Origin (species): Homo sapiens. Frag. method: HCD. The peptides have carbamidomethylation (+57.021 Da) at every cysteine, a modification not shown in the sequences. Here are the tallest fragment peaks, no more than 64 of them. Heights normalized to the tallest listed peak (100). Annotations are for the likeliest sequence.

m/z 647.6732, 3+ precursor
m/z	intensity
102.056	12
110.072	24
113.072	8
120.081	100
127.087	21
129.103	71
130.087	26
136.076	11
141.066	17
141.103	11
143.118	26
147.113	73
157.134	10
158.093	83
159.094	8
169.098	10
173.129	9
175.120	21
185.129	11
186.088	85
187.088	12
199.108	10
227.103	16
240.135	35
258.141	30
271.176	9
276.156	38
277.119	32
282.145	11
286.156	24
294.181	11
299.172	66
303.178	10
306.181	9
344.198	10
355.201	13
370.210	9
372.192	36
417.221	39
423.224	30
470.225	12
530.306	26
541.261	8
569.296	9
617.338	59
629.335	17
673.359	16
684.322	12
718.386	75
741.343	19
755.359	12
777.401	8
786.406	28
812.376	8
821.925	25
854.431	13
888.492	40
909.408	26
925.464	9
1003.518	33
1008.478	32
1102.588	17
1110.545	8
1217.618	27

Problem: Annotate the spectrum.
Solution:
175.120,y1 +R
303.178,y3 +AG
417.221,y4 +N
530.306,y5 +I
617.338,y6 +S
718.386,y7 +T
888.492,y9 +GL
1003.518,y10 +D
1102.588,y11 +V
1217.618,y12 +D
673.359,y13²⁺ +K
786.406,y15²⁺ +PE
821.925,y16²⁺ +A
186.088,b2 +NA
299.172,b3 +I
370.210,b4 +A
1110.545,b11
777.401,y15-H2O²⁺
282.145,b3-NH3
158.093,a2
271.176,a3
141.103,internal-AP-CO
157.134,internal-AI-CO
169.098,internal-AP
185.129,internal-AI
199.108,internal-PE-CO
227.103,internal-PE
355.201,internal-PEK
470.225,internal-PEKD
569.296,internal-PEKDV
684.322,internal-PEKDVD
102.056,imm E

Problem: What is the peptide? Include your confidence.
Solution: NAIAPEKDVDGLTSINAGR 0.99

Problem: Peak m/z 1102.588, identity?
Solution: At m/z 1102.588: y11, corresponding to the last 11 residues (VDGLTSINAGR), charge 1+.

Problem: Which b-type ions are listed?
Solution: b2, b3, b4 and b11.

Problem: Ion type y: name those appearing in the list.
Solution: y1, y3, y4, y5, y6, y7, y9, y10, y11, y12, y13, y15 and y16.